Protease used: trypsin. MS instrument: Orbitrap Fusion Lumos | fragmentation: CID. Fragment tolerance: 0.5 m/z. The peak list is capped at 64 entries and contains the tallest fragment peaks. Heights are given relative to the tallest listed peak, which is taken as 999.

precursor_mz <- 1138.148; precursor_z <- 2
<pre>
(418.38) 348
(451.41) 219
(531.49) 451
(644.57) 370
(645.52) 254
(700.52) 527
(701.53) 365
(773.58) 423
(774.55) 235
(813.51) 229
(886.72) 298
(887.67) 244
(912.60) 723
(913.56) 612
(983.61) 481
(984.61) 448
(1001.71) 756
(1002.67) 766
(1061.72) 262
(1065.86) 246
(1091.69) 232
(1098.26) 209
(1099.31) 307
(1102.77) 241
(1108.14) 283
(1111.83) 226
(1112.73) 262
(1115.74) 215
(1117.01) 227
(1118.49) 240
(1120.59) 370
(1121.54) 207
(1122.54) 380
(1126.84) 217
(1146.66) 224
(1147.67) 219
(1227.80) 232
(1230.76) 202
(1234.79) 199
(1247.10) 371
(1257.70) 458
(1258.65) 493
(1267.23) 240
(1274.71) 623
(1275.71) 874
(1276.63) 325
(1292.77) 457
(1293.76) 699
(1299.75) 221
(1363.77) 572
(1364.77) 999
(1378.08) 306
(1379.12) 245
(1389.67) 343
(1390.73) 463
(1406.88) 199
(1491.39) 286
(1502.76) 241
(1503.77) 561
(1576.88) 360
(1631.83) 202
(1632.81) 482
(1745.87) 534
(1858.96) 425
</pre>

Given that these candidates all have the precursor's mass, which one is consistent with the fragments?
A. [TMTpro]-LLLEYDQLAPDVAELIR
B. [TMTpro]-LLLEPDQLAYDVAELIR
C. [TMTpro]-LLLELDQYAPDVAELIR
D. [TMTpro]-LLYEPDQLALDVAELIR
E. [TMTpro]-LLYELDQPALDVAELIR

C ([TMTpro]-LLLELDQYAPDVAELIR). Matches (b and y ions) = 12 for A, 9 for B, 17 for C, 6 for D and 5 for E.

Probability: 99%
Identified fragments:
- 418.38: b1
- 531.49: b2
- 644.57: b3
- 700.52: y6
- 773.58: b4
- 774.55: b4+i
- 886.72: b5
- 912.60: y8
- 983.61: y9
- 1001.71: b6
- 1111.83: b7-H2O
- 1112.73: b7-NH3
- 1146.66: y10
- 1274.71: y11
- 1292.77: b8
- 1363.77: b9
- 1389.67: y12
- 1502.76: y13
- 1631.83: y14